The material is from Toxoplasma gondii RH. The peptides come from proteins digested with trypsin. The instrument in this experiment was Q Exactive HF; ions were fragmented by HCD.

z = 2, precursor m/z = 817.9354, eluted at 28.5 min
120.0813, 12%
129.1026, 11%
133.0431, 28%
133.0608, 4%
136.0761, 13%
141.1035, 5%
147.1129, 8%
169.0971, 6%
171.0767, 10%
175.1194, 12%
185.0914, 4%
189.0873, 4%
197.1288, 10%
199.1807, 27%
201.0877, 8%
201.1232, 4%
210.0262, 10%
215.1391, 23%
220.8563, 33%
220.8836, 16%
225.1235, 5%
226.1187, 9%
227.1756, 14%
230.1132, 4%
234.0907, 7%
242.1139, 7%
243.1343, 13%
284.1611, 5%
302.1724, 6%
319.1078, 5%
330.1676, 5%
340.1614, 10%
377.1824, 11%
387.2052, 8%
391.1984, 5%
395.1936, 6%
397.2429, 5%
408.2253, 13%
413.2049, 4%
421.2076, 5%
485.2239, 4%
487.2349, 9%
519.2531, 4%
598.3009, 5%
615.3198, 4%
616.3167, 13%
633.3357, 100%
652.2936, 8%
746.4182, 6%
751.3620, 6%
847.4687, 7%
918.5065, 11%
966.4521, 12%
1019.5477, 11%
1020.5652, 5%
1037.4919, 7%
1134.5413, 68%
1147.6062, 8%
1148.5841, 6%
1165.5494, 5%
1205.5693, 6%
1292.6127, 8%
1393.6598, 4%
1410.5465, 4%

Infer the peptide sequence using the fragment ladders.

Precursor m/z 817.9354, charge 2+, neutral mass 1633.856 Da.

y series, reading in from the C-terminus, initial value water plus a proton (19.018):
y1 147.1129: +128.0951 = K
y3 408.2253: +261.1124 = tentatively F + N, order unknown
y5 633.3357: +225.1104 = tentatively P + Q, order unknown
y6 746.4182: +113.0825 = L/I
y7 847.4687: +101.0505 = T
y8 918.5065: +71.0378 = A
y9 1019.5477: +101.0412 = T
y? 1147.6062: +128.0585 = tentatively Q, or A + G, order unknown
Spacing between the final y ion and MH+: 487.26 = a gap (residues unknown)

b ions, from the N-terminus, starting at a proton (1.007):
b2 227.1756: +226.1683 = perhaps L/I + L/I
b3 387.2052: +160.0296 = C(+57.02)
b? 616.3167: +229.1115 = tentatively Q + T, order unknown

Across the two ladders, b 387.2052 to the complement of y 1147.6062: 101.06 = T

From these steps alone: <gap 226.1683>C[Carbamidomethyl]T<gap 128.0585>TATL<gap 225.1104><gap 261.1124>K. Mass does not tell L from I, so L stands for either.

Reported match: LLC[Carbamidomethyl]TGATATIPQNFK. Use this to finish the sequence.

LL accounts for the 226.1683 gap (calc. 226.168).
GA accounts for the 128.0585 gap (calc. 128.059).
PQ accounts for the 225.1104 gap (calc. 225.111).
NF accounts for the 261.1124 gap (calc. 261.111).
Peptide mass: 1633.850 Da (calculated).

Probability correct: 99%
What each peak is: Imm-F (120.0813) | y1-18 (129.1026) | Imm-C(cam) (133.0431) | y1 (147.1129) | a2 (199.1807) | b2 (227.1756) | int TGA (230.1132) | int C[Carbamidomethyl]TG (319.1078) | int PQN (340.1614) | b3 (387.2052) | y3-17 (391.1984) | y3 (408.2253) | y4-17 (519.2531) | b6-18 (598.3009) | b6 (616.3167) | y5 (633.3357) | y6 (746.4182) | y7 (847.4687) | y8 (918.5065) | y9 (1019.5477) | y11 (1147.6062)